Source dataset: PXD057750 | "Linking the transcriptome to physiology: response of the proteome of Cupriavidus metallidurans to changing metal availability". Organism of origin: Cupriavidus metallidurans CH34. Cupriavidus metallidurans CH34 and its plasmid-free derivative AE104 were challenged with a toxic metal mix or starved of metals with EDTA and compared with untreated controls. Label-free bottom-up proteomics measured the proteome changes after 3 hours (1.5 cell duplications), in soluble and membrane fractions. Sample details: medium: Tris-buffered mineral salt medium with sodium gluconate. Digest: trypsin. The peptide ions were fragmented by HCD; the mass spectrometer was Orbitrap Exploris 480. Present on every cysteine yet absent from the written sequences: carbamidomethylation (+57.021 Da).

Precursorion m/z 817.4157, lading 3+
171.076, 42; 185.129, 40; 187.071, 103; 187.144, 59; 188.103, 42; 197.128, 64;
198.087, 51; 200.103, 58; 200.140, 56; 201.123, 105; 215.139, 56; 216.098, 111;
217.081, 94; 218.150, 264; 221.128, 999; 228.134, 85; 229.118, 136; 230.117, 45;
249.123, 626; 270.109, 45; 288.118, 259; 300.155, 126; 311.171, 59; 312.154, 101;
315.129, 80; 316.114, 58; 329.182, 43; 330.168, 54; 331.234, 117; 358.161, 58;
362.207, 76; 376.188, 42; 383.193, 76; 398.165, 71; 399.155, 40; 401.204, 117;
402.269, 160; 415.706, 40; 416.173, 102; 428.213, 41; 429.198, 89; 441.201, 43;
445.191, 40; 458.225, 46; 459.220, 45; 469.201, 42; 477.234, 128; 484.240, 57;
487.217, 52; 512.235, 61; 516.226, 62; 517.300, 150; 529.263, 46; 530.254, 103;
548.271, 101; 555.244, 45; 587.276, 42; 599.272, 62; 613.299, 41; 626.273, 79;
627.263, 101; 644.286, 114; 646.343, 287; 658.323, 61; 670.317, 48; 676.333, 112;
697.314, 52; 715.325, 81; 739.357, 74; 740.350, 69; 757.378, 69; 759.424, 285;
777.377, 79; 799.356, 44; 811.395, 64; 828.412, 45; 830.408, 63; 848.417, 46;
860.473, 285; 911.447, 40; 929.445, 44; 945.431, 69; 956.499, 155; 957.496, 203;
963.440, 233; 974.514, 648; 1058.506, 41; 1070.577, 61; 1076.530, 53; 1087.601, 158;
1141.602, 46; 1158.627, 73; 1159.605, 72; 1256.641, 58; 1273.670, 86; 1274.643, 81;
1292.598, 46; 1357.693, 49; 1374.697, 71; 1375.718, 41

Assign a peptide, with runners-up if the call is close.
  TFLDAQTADLTDAINTLEDAIAK (99%)

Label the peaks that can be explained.
a2 221.13, y9 974.51, b2 249.12, y6 646.34, y7 759.42, y8 860.47, y2 218.15, TAD internal 288.12, b9 963.44, y9-NH3 957.50, y4 402.27, y10 1087.60, y9-H2O 956.50, y5 517.30, LD internal 229.12, b4 477.23, LDA internal 300.16, y3 331.23, TADL internal 401.20, b6 676.33, NT internal 216.10, y2-NH3 201.12, DA internal 187.07, b5 548.27, DLT-H2O internal 312.15, TD internal 217.08, LEDA internal 429.20, y12 1273.67, IN internal 228.13, DAQ internal 315.13, b7 777.38, b3 362.21, y11 1158.63, y13 1374.70, b9-H2O 945.43, LT-H2O internal 197.13, b8-H2O 830.41, y10-NH3 1070.58, b6-H2O 658.32, LT-CO internal 187.14, INT-H2O internal 311.17, EDA internal 316.11, LED internal 358.16, y12-NH3 1256.64, AQ internal 200.10, LT internal 215.14, y2-H2O 200.14, DLT internal 330.17, b10 1076.53, NT-H2O internal 198.09, y13-NH3 1357.69, NTLE internal 458.23, b8 848.42, y11-NH3 1141.60, b12 1292.60, b4-H2O 459.22, TAD-H2O internal 270.11, INT internal 329.18, FLD internal 376.19, NT-CO internal 188.10, b10-H2O 1058.51, LDAQ internal 428.21, AI internal 185.13, DLTD internal 445.19

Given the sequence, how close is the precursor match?
The expected m/z is 817.4147, making the error +1.2 ppm.

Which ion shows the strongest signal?
That's a2 at m/z 221.128, in other words the first 2 residues (TF), charge 1+, minus CO.